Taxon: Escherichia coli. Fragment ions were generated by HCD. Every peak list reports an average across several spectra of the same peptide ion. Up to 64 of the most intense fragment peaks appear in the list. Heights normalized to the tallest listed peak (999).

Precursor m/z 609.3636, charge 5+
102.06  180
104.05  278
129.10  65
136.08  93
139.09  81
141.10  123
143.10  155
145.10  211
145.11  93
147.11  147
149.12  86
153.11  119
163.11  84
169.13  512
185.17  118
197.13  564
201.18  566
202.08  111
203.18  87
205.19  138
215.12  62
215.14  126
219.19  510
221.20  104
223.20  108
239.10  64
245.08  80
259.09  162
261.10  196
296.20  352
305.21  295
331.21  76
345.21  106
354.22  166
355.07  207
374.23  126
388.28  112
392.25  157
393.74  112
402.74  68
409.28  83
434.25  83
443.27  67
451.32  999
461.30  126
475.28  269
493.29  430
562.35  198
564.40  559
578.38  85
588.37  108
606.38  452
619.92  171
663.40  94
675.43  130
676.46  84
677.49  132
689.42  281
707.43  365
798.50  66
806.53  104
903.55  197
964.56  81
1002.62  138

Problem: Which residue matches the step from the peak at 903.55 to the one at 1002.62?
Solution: The two peaks differ by 99.07; this matches valine (V), residue mass 99.07.

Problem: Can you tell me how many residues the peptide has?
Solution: Peptide length = 19 residues.

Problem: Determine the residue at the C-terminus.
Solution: The residue is lysine (K).

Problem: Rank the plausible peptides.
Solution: [+304.2054]-STLTPVVISNMDEIK[+304.2054]ELIK[+304.2054]
Probability correct: 99%
Alternatives: none in contention

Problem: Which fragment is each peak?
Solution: Imm-E (102.06) | Imm-M (104.05) | internal PV-CO (169.13) | internal PV (197.13) | internal SN (202.08) | internal TL (215.14) | internal DE (245.08) | internal PVV (296.20) | tag ion (305.21) | b_1 (392.25) | internal PVVI (409.28) | y_1 (451.32) | b_2-H2O (475.28) | b_2 (493.29) | internal K[+304.2054]E (562.35) | y_2 (564.40) | a_3 (578.38) | b_3-H2O (588.37) | b_3 (606.38) | y_5 2+ (619.92) | internal EIK[+304.2054] (675.43) | y_6 2+ (676.46) | y_3 (677.49) | b_4-H2O (689.42) | b_4 (707.43) | y_8 2+ (798.50) | y_4 (806.53) | b_6 (903.55) | y_11 2+ (964.56) | b_7 (1002.62)

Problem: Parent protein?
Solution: PTS system glucose-specific EIIA component (crr, P69783), residues 134 to 152.